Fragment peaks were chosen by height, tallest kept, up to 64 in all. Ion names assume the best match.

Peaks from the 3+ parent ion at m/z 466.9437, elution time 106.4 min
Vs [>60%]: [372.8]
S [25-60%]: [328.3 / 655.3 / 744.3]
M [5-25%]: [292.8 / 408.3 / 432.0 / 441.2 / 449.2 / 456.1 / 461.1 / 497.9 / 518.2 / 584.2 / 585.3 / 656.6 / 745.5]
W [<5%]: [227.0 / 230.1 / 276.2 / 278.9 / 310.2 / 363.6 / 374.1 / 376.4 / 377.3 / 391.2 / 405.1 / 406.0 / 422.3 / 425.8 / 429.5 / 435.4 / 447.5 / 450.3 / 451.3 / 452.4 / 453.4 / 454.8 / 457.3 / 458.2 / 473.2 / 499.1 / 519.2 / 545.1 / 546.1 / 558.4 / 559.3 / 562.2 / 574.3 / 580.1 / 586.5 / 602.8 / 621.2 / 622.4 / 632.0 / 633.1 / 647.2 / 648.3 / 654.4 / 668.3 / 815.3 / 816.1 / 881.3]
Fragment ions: 405.1 -> y3 | 518.2 -> y4 | 647.2 -> y5 | 744.3 -> y6 | 372.8 -> y6²⁺ | 815.3 -> y7 | 408.3 -> y7²⁺ | 456.1 -> b2 | 584.2 -> b3 | 292.8 -> b3²⁺ | 655.3 -> b4 | 328.3 -> b4²⁺ | 441.2 -> b6²⁺ | 497.9 -> b7²⁺ | 562.2 -> b8²⁺ | 363.6 -> y6-H2O²⁺ | 461.1 -> parent-H2O³⁺ | 406.0 -> y3 iso1 | 585.3 -> b3 iso1 | 648.3 -> y5 iso1
Best hit: [TMT6plex]-LLQAPELETR, probability 0.99
Intensity explained: 71%; Bond coverage: 7 of 9; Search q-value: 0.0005; Measured neutral mass: 1397.809 Da; Stretches of unproven order: L1-L2, T9-R10

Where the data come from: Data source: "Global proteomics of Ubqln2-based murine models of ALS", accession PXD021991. The study's record names Homo sapiens and Mus musculus. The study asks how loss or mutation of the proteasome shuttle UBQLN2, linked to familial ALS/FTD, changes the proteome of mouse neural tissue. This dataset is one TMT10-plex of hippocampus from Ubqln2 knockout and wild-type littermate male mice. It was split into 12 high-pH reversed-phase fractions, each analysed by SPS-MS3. Sample conditions: material: hippocampus; tmt channels: Ubqln2 knockout and wild type littermates mixed; method: TMT10-plex SPS-MS3, Orbitrap Fusion; fraction: 7. Digestion protease: trypsin. For these spectra the fragmentation method was CID. Fragments were measured at unit resolution, so match them within 0.5 m/z.